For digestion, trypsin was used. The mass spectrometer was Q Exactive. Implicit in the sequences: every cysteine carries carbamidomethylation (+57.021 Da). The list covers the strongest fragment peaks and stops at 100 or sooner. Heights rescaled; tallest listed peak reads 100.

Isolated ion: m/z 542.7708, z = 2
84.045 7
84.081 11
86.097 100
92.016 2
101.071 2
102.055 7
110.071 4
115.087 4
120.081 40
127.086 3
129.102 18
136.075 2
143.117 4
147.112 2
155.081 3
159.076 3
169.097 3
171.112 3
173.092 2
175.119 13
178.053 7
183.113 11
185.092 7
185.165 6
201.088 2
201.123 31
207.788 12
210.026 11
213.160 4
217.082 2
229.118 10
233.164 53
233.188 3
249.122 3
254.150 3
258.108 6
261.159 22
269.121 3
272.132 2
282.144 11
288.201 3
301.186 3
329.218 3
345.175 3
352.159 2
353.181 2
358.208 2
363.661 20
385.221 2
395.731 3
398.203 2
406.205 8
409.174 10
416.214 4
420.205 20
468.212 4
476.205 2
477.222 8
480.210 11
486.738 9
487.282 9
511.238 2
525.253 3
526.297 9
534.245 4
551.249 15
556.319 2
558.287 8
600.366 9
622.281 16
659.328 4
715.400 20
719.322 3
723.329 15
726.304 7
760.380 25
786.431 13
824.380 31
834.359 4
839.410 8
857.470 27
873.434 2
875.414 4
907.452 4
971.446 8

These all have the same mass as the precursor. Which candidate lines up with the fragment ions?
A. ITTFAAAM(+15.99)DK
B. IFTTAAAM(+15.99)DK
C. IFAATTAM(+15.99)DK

B, i.e. IFTTAAAM(+15.99)DK. The b and y ions that match come to 6 for A, 9 for B and 6 for C.

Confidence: 0.99
Peak identities:
84.081  Imm-K-NH3
86.097  Imm-L/I
120.081  Imm-F
129.102  y1-H2O
147.112  y1
155.081  int(TA-H2O)
173.092  int(TA)
233.164  a2
249.122  int(FT)
261.159  b2
345.175  y3-CH4SO
409.174  y3
416.214  y4-CH4SO
477.222  y9-H2O++
480.210  y4
551.249  y5
558.287  y6-CH4SO
622.281  y6
659.328  y7-CH4SO
723.329  y7
760.380  y8-CH4SO
824.380  y8
907.452  y9-CH4SO
971.446  y9